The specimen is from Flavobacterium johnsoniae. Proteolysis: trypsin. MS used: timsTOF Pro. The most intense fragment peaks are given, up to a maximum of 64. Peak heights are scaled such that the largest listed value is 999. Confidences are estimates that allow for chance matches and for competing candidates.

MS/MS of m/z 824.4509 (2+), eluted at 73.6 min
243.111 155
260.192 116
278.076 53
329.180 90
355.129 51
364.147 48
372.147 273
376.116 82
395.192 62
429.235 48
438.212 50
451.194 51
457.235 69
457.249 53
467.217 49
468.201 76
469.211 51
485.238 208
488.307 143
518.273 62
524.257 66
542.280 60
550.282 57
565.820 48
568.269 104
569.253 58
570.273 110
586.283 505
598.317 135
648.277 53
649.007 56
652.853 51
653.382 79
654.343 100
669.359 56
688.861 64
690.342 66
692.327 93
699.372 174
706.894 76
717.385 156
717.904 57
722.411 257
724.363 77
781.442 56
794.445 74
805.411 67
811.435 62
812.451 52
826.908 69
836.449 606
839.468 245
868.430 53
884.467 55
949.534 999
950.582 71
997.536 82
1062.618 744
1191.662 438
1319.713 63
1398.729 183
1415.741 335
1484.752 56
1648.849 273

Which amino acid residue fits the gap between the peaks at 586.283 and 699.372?
It works out to 113.089, which fits leucine or isoleucine (L/I) (residue mass 113.084).

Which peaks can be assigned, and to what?
y4 (488.307), y6 +AY (722.411), y7 +N (836.449), y8 +I (949.534), y9 +I (1062.618), y10 +E (1191.662), y11 +Q (1319.713), y12²⁺ +N (717.385), b3 +TIN (329.180), b4 +Q (457.235), b5 +E (586.283), b6 +I (699.372), b7 +I (812.451), b9 +NA (997.536), y12-H2O (1415.741), b5-H2O (568.269), b5-NH3 (569.253), b7-H2O (794.445), b13-NH3 (1484.752), INQE internal (485.238)

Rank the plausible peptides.
TINQEIINAYEVIK
Match probability: 99%

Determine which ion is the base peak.
That's y8 at m/z 949.534, in other words the last 8 residues (INAYEVIK), charge 1+.